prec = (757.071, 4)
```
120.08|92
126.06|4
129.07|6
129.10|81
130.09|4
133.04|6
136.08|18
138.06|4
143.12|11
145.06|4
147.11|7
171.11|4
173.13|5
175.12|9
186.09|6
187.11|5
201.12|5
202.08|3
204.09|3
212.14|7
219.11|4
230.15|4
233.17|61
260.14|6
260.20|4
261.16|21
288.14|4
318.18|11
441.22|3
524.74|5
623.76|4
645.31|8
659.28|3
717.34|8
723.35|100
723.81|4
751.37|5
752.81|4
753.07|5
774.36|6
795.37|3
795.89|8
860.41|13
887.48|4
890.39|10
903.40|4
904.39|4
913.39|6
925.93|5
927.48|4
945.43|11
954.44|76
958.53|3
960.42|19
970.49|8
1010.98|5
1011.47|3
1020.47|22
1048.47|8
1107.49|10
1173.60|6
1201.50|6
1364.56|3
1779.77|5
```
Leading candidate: TWHTEHFFC[Carbamidomethyl]AQC[Carbamidomethyl]GQQFGEEGFHER
Estimated probability: 0.90
Next best: none in contention
Modifications: carbamidomethylation on C9 and carbamidomethylation on C12 | Chemical formula: C133H177N39O40S2 | Intensity explained: 26% | Precursor neutral mass: 3024.255 Da
Peak labels:
```
120.08|92 Imm-F
126.06|4 ?
129.07|6 ?
129.10|81 ?
130.09|4 ?
133.04|6 Imm-C(cam)
136.08|18 ?
138.06|4 ?
143.12|11 ?
145.06|4 ?
147.11|7 ?
171.11|4 ?
173.13|5 ?
175.12|9 y1
186.09|6 ?
187.11|5 ?
201.12|5 ?
202.08|3 ?
204.09|3 ?
212.14|7 ?
219.11|4 ?
230.15|4 ?
233.17|61 ?
260.14|6 a2
260.20|4 ?
261.16|21 ?
288.14|4 b2
318.18|11 ?
441.22|3 y3
524.74|5 ?
623.76|4 b9++
645.31|8 y5
659.28|3 b10++
717.34|8 ?
723.35|100 ?
723.81|4 ?
751.37|5 ?
752.81|4 precursor-NH3++++
753.07|5 precursor-NH3++++ 13C
774.36|6 y6
795.37|3 ?
795.89|8 ?
860.41|13 ?
887.48|4 ?
890.39|10 y15++
903.40|4 y7
904.39|4 y7 13C
913.39|6 y22+++
925.93|5 ?
927.48|4 ?
945.43|11 ?
954.44|76 ?
958.53|3 ?
960.42|19 y8
970.49|8 ?
1010.98|5 ?
1011.47|3 ?
1020.47|22 ?
1048.47|8 ?
1107.49|10 y9
1173.60|6 ?
1201.50|6 ?
1364.56|3 ?
1779.77|5 y15
```

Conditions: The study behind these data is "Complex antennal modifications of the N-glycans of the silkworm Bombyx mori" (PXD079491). The sample is from Bombyx mori. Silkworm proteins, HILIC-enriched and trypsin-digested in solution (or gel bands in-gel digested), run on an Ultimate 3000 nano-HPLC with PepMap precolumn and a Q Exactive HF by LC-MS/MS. Sample conditions: extract: HILIC glycopeptide enrichment, trypsin in-solution digest. The peptides result from digestion with trypsin. Fragmentation was carried out by HCD, with Q Exactive HF as the instrument.